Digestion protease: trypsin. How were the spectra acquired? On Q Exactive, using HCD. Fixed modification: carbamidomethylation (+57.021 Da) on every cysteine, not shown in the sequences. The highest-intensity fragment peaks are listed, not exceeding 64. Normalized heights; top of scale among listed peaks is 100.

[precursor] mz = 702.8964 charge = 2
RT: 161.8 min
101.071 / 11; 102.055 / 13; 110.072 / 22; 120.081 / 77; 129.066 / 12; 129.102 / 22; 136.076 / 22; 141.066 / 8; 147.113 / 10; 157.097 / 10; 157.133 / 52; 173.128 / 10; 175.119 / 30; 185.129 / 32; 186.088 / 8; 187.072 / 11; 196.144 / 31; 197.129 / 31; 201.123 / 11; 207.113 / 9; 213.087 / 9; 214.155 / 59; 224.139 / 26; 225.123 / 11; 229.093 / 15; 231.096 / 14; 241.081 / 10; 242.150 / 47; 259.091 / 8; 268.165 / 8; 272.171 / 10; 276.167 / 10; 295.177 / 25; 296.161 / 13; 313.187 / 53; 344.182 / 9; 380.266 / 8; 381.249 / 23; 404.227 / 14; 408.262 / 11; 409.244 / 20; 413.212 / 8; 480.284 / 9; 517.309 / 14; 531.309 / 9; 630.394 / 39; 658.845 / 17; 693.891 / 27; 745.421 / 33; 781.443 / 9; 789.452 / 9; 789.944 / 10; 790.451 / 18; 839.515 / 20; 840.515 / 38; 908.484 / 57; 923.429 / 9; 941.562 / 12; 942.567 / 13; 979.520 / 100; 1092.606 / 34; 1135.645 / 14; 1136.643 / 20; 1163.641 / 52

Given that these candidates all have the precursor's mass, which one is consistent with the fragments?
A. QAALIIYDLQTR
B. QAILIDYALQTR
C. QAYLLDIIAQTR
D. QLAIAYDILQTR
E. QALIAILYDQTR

The answer is D. Matches (b and y ions) = 5 for A, 7 for B, 3 for C, 12 for D and 7 for E.

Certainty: confident
Ions assigned: 101.071 = a1; 136.076 = immonium Y; 157.133 = internal LA-CO; 175.119 = y1; 185.129 = internal LA; 214.155 = a2; 224.139 = b2-H2O; 225.123 = b2-NH3; 242.150 = b2; 276.167 = y2; 295.177 = b3-H2O; 296.161 = b3-NH3; 313.187 = b3; 404.227 = y3; 408.262 = b4-H2O; 409.244 = b4-NH3; 480.284 = b5-NH3; 517.309 = y4; 630.394 = y5; 693.891 = precursor-H2O++; 745.421 = y6; 908.484 = y7; 979.520 = y8; 1092.606 = y9; 1163.641 = y10